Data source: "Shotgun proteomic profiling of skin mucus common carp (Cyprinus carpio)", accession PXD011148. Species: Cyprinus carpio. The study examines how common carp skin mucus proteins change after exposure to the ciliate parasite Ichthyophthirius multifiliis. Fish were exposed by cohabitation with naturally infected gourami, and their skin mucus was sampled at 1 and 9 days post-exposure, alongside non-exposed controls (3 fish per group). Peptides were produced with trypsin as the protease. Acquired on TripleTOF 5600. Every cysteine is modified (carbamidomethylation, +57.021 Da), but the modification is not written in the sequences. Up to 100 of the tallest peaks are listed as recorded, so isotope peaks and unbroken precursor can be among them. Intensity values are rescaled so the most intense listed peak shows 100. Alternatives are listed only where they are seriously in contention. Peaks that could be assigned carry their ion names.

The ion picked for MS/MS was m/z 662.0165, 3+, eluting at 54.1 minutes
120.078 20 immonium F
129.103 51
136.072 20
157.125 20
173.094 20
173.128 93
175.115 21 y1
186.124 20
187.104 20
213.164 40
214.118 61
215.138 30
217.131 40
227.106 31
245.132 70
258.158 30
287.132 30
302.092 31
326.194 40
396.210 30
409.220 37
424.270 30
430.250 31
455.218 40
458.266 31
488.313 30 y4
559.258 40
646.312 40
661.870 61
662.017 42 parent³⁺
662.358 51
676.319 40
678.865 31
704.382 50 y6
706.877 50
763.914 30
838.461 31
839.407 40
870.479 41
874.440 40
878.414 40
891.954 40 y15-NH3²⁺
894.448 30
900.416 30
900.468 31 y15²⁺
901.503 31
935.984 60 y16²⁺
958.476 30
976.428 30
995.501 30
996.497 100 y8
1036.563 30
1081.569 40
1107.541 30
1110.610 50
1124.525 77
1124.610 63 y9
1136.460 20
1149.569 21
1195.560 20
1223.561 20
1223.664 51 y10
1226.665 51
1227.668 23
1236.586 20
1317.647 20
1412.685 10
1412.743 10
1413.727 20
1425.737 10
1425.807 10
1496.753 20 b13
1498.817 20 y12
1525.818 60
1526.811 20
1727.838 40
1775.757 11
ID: LAADDFKVKYESELSIR
Conf.: secure
Modifications: none
Theoretical neutral mass: 1983.0313 Da
Matched intensity: 20%
Backbone bonds with an ion: 9 of 16
Precursor neutral mass: 1983.028 Da
Order not shown by the fragments: A3-D5, F6-K7, Y10-E11, S12-E13, L14-I16